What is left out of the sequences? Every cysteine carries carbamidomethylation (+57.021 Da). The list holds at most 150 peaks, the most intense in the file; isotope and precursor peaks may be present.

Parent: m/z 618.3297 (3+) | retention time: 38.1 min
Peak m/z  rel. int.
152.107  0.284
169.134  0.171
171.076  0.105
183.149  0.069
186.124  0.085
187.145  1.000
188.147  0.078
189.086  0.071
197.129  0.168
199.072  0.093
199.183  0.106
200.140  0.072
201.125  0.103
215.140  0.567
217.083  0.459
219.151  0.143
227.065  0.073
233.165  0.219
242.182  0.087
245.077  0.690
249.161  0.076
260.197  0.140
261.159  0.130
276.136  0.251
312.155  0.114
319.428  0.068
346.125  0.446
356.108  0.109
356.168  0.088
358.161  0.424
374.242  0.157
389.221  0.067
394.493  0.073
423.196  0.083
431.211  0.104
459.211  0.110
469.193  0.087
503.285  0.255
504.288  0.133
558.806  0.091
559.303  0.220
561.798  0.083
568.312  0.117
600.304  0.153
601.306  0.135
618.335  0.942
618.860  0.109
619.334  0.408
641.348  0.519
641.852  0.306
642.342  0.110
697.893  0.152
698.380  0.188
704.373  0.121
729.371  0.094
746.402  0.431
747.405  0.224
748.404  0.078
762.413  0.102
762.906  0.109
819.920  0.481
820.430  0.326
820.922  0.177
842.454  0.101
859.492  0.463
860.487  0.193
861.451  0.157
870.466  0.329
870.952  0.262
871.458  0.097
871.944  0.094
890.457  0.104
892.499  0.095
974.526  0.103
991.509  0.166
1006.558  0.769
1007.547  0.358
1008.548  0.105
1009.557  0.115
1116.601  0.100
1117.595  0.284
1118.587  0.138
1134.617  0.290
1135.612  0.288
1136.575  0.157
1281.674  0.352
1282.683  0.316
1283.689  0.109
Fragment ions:
187.15  a2
188.15  a2 M+1
189.09  internal-TD-CO
197.13  b2-H2O
199.07  internal-TD-H2O
215.14  b2
217.08  internal-TD
227.07  internal-DE-H2O
233.17  internal-IF-CO
245.08  internal-DE
260.20  y2
261.16  internal-IF
276.14  internal-FQ
312.16  b3-H2O
346.13  internal-TDE
358.16  internal-DEI
374.24  y3
389.22  internal-IFQ
459.21  b4
503.29  y4
504.29  y4 M+1
558.81  y9-H2O(2+)
559.30  y9-NH3(2+)
600.30  y5-H2O
618.34  parent(3+)
641.35  y10(2+)
641.85  y10(2+) M+1
697.89  y11(2+)
729.37  y6-NH3
746.40  y6
747.41  y6 M+1
748.40  y6 M+2
762.41  y12(2+)
819.92  y13(2+)
842.45  y7-NH3
859.49  y7
861.45  y14-H2O(2+)
1006.56  y8
1116.60  y9-H2O
1117.60  y9-NH3
1134.62  y9
1135.61  y9 M+1
1281.67  y10
1282.68  y10 M+1
1283.69  y10 M+2
Ranked matches: {"LTDEIFQFIKDENLK": "almost certain"}
Chemical formula: C85H133N19O27 | Theoretical neutral mass: 1851.9618 Da | Mass error: +2.9 ppm | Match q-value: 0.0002 | Precursor neutral mass: 1851.967 Da | Order taken from the database: L1-T2, K10-D11, L14-K15

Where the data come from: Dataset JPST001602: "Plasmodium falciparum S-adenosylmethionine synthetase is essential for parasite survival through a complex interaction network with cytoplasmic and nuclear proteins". Conditions of this sample: organism: Plasmodium falciparum; strain: NF54; extract: streptavidin pull-down of biotinylated proteins; method: nanoLC-MS/MS Orbitrap Exploris 480 DDA positive mode. The proteins were cleaved with trypsin. Precursors were fragmented using HCD.